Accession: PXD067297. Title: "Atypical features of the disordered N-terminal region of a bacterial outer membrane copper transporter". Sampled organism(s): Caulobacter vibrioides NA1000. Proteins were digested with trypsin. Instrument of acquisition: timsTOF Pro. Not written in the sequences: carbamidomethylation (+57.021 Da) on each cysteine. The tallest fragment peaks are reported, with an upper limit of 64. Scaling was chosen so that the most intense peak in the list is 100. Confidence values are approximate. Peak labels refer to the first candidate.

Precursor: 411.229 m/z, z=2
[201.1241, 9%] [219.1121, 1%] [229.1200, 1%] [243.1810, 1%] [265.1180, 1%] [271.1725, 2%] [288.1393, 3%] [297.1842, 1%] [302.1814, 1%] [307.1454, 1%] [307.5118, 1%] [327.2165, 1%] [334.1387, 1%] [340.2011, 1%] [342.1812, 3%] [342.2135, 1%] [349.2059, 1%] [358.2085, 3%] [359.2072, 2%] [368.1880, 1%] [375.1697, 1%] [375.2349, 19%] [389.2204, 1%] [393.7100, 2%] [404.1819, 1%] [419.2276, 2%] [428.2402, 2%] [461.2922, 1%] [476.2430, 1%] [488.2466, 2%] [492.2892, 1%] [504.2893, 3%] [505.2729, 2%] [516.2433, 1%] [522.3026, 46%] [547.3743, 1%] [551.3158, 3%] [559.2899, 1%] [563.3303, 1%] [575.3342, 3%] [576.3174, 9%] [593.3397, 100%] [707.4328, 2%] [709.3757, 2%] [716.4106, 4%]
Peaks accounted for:
a2: 201.1241
int. AF: 219.1121
b2: 229.1200
y2-NH3: 271.1725
y3-NH3: 358.2085
y3: 375.2349
int. LAFS: 419.2276
y4-H2O: 504.2893
y4-NH3: 505.2729
b5-H2O: 516.2433
y4: 522.3026
y5-H2O: 575.3342
y5-NH3: 576.3174
y5: 593.3397
Proposed sequence: DLAFSLR - strong
Modified residues: none
Calculated monoisotopic mass: 820.4443 Da
Matched intensity: 80%
Cleavages seen: 3 of 6
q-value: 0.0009
Observed mass: 820.443 Da
Order taken from the database: D1-L2, S5-R7